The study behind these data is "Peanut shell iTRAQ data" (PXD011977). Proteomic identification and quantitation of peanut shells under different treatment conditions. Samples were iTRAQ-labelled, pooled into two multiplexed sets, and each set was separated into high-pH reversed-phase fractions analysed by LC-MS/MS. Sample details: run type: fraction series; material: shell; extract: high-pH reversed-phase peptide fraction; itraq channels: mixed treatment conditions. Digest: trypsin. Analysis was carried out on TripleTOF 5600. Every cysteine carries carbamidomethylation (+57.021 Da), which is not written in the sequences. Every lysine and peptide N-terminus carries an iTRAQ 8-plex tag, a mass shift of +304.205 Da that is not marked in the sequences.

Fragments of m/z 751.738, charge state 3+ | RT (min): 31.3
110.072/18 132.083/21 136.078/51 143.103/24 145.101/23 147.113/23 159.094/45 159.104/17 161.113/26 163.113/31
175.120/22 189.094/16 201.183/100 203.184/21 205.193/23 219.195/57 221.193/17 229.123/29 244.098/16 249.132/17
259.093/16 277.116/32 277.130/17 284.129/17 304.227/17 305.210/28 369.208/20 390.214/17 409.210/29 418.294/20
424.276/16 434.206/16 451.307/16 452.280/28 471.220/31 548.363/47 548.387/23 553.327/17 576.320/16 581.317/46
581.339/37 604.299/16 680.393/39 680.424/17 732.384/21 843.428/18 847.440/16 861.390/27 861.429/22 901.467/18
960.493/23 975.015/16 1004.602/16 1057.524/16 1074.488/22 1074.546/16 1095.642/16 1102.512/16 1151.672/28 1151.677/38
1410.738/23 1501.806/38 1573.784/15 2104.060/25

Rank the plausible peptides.
* FEVYGSDFGWGRPK, probability 99%

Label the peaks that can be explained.
136.078 is immonium Y | 159.094 is immonium W | 305.210 is whole tag | 452.280 is b1 | 548.363 is y2 | 553.327 is a2 | 581.317 is b2 | 680.393 is b3 | 901.467 is y13++ | 1004.602 is y6 | 1151.672 is y7 | 1410.738 is y10 | 1573.784 is y11

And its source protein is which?
Anthocyanin 5-aromatic acyltransferase (Ahy_Scaffold8g108339, A0A444WMY2), residues 395 to 408; number of other genes with the same peptide: 1.